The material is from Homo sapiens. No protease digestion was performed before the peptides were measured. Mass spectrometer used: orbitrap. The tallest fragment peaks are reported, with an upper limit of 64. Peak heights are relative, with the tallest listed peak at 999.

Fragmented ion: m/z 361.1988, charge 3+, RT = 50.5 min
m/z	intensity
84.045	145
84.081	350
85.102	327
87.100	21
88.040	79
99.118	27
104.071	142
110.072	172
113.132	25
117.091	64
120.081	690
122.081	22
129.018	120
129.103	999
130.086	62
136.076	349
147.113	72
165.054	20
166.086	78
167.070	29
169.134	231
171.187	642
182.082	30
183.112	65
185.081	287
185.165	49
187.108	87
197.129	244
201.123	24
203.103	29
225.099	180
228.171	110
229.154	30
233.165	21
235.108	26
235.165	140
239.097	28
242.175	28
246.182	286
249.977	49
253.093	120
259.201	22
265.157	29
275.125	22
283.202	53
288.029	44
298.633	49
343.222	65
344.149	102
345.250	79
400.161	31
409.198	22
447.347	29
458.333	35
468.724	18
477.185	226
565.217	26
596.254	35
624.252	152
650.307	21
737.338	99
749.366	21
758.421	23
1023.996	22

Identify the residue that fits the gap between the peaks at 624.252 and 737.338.
The distance between the peaks is 113.086, which fits the residue mass of leucine or isoleucine (L/I), 113.084.

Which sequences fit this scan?
SHHDFLVKV, secure, 99%

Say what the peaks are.
immonium K-17: 84.081
immonium D: 88.040
immonium H: 110.072
immonium F: 120.081
b2: 225.099
y2-18: 228.171
y2-17: 229.154
b4^2: 239.097
y2: 246.182
b3-18: 344.149
y3: 345.250
HDF internal: 400.161
y4: 458.333
b4: 477.185
b5: 624.252
b6: 737.338

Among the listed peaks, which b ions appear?
b2, b4, b5 and b6.

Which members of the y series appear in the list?
y2, y3 and y4.

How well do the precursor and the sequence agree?
Referenced to the computed m/z of 361.1978, the error is +2.7 ppm.